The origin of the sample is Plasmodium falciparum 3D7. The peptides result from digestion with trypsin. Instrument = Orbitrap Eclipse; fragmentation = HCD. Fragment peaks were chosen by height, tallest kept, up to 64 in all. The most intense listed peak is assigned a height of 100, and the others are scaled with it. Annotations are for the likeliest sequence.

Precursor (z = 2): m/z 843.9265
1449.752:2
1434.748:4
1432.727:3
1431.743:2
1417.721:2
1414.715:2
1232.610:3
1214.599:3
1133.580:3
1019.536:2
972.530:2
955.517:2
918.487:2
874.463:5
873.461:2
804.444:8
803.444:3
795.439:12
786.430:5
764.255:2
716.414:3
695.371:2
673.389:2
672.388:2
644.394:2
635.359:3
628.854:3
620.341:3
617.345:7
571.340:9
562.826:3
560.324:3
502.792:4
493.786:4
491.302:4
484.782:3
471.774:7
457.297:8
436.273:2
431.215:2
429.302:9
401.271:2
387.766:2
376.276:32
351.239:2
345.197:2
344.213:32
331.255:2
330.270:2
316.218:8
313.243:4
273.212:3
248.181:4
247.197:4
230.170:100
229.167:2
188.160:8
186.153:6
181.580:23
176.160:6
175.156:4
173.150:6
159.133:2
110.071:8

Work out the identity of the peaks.
| m/z | ion |
|---|---|
| 230.170 | intact tag |
| 316.218 | a1 |
| 344.213 | b1 |
| 376.276 | y1 |
| 429.302 | a2 |
| 457.297 | b2 |
| 491.302 | y2 |
| 560.324 | y3-H3PO4 |
| 571.340 | b3 |
| 617.345 | y4-H3PO4 |
| 644.394 | a4 |
| 672.388 | b4 |
| 716.414 | y5-H3PO4 |
| 786.430 | b5 |
| 803.444 | y6-H3PO4 |
| 873.461 | b6 |
| 972.530 | b7 |

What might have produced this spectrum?
[TMT6plex]-NINTNSVGS[Phospho]DK[TMT6plex]
Probability correct: 0.99

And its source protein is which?
Protein phosphatase PPM12, putative (PF3D7_0704800, Q8IC22), residues 508 to 518.